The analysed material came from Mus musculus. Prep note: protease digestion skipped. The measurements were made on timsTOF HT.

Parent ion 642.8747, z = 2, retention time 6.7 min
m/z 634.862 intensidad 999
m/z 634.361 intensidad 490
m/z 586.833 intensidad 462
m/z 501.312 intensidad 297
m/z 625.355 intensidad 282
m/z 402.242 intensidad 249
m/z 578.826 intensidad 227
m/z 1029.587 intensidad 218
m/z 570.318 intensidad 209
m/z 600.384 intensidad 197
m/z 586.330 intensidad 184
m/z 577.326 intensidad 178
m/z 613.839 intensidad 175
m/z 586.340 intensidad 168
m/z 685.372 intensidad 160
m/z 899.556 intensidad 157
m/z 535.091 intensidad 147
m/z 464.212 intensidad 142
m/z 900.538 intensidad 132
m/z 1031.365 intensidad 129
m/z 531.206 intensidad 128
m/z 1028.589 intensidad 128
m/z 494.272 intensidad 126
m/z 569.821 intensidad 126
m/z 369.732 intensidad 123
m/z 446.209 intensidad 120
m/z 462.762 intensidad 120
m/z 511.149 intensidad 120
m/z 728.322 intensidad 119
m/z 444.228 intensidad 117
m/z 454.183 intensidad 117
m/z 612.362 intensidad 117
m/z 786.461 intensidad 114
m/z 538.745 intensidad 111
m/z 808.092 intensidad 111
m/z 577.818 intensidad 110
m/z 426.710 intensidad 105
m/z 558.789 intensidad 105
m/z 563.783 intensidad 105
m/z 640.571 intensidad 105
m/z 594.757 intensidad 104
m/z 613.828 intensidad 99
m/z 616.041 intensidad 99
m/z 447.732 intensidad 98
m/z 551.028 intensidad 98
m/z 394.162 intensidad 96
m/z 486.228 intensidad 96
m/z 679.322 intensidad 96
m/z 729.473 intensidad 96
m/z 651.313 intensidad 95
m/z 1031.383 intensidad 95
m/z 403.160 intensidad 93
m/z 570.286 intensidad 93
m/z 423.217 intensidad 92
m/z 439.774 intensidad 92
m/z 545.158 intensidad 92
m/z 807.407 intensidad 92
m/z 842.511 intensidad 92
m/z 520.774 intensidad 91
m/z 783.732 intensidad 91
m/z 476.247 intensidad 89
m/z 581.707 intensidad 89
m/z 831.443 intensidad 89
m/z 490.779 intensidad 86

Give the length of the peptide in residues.
It has 11 residues.

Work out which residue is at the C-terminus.
L/I, leucine or isoleucine.

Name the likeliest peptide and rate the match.
KQEGNKVVNRL
Chance of being right: 0.99

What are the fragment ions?
402.242 -> y3; 501.312 -> y4; 600.384 -> y5; 842.511 -> y7; 899.556 -> y8; 1028.589 -> y9; 578.826 -> y10++; 685.372 -> b6; 577.326 -> b10++; 569.821 -> y10-H2O++; 570.318 -> y10-NH3++; 634.361 -> precursor-NH3++

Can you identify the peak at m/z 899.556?
m/z: 899.556 | Ion: y8 | Description: the last 8 residues (GNKVVNRL), charge 1+

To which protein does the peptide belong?
Osteocalcin (Bglap, P86546), residues 37 to 47; the same sequence is also encoded elsewhere (other genes: 2).

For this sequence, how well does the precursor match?
Error +3.0 ppm vs. calculated m/z 642.8728.

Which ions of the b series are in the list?
b6 and b10.